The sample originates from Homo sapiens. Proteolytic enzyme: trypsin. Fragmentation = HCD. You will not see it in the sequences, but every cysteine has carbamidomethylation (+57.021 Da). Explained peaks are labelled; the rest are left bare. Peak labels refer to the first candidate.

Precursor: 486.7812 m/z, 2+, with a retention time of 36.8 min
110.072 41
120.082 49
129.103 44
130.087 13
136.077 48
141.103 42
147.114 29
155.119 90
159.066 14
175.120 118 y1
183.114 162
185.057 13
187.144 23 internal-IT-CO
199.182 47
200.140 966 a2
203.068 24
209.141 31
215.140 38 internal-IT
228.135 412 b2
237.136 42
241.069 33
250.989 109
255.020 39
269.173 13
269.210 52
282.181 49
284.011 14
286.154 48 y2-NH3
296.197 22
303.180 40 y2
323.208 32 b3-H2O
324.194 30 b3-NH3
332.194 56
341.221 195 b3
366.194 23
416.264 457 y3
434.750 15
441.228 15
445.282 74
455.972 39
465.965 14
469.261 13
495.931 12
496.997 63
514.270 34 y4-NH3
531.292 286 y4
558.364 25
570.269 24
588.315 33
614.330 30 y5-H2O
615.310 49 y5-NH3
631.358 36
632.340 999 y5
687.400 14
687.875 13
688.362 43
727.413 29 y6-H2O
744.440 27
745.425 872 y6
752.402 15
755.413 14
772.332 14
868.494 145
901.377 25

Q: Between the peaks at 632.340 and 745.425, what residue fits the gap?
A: For a gap of 113.085, the match is leucine or isoleucine (L/I), with residue mass 113.084.

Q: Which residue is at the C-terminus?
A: R (arginine).

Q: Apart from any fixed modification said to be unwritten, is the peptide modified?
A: Yes. Mods: deamidation on N5.

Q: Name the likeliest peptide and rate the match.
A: NLITN[Deamidated]LQR
Confidence: very high, 99%

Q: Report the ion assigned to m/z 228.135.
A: Assignment for m/z 228.135: b2, i.e. the first 2 residues (NL), charge 1+.

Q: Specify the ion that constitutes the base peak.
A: mz=632.340; ion=y5; description=the last 5 residues (TNLQR), charge 1+

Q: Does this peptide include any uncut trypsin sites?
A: No missed sites.

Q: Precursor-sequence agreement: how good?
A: The computed m/z is 486.7773; the error is therefore +8.1 ppm.